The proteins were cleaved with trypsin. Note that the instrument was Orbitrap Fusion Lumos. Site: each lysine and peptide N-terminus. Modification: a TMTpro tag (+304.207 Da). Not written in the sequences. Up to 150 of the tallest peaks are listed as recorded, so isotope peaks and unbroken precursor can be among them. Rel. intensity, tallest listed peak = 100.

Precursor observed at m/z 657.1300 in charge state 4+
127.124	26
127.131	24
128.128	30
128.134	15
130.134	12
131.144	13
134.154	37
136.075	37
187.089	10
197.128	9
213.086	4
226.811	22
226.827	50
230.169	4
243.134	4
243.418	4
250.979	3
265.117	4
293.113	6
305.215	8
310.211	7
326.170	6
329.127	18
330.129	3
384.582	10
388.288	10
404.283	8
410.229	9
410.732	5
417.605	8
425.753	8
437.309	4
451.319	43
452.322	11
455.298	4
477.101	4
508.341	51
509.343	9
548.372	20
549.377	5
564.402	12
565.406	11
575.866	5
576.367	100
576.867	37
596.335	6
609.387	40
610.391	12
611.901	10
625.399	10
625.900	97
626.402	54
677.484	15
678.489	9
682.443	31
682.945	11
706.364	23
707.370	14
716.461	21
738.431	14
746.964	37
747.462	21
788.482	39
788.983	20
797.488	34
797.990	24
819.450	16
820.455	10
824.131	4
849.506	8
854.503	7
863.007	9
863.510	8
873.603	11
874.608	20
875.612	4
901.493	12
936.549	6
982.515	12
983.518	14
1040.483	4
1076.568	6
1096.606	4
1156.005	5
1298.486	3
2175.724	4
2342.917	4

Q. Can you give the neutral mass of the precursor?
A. (m/z − 1.00728) × 4 = 2624.491 Da.

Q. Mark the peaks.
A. [(451.32, "y1"), (508.34, "y2"), (609.39, "y3"), (738.43, "y4"), (901.49, "y5"), (404.28, "b1"), (576.37, "b5 2+"), (625.90, "b6 2+"), (682.44, "b7 2+"), (746.96, "b8 2+"), (797.49, "b9 2+"), (863.01, "b10 2+"), (788.48, "b9-H2O 2+"), (243.13, "internal IE"), (265.12, "internal YE-CO"), (293.11, "internal YE"), (136.08, "imm Y"), (305.22, "tag ion"), (127.12, "tag reporter"), (127.13, "tag reporter"), (128.13, "tag reporter"), (128.13, "tag reporter"), (130.13, "tag reporter"), (131.14, "tag reporter"), (134.15, "tag reporter"), (452.32, "y1 M+1"), (509.34, "y2 M+1"), (576.87, "b5 2+ M+1"), (610.39, "y3 M+1"), (626.40, "b6 2+ M+1"), (682.95, "b7 2+ M+1"), (747.46, "b8 2+ M+1"), (788.98, "b9-H2O 2+ M+1"), (797.99, "b9 2+ M+1"), (863.51, "b10 2+ M+1")]

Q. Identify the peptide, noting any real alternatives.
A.
1. VSLDKVIETMYETGK, probability 99%

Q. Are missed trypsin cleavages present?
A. 1: after K5.